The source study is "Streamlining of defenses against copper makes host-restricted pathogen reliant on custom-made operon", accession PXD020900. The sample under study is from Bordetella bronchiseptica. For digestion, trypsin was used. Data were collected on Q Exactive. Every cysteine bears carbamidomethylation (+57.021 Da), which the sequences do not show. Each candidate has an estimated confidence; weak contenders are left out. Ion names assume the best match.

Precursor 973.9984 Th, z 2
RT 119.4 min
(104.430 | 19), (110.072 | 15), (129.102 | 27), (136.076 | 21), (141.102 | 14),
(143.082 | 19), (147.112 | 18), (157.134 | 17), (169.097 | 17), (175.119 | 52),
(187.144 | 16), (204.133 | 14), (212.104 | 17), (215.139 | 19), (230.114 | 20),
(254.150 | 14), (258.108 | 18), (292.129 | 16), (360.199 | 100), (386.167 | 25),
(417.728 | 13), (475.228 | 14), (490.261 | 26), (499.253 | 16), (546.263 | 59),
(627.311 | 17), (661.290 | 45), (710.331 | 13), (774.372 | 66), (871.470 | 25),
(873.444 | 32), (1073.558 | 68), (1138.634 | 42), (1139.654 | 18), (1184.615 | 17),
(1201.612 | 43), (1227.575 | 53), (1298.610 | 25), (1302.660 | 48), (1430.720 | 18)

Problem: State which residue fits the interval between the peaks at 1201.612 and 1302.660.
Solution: Observed 101.048, residue mass 101.048, matched to threonine (T).

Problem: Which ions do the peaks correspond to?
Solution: 175.12 [y1], 360.20 [y3], 475.23 [y4], 546.26 [y5], 661.29 [y6], 774.37 [y7], 873.44 [y8], 1073.56 [y10], 1201.61 [y11], 1302.66 [y12], 1430.72 [y13], 215.14 [b2], 254.15 [b3-H2O], 499.25 [b6-H2O], 627.31 [b7-H2O], 187.14 [a2], 212.10 [TQ-H2O internal], 230.11 [TQ internal]

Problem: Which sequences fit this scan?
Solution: LTGSGTQTQVTVLDAN[Deamidated]GQR - 98%

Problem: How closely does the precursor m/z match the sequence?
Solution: A theoretical m/z of 973.9925 puts the error at +6.0 ppm.

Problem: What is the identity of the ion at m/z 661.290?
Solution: m/z 661.290 = y6; the last 6 residues (DANGQR), charge 1+.

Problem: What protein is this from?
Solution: NlpB/DapX lipoprotein domain protein (L490_1485, A0ABR4RCK1), residues 341 to 359.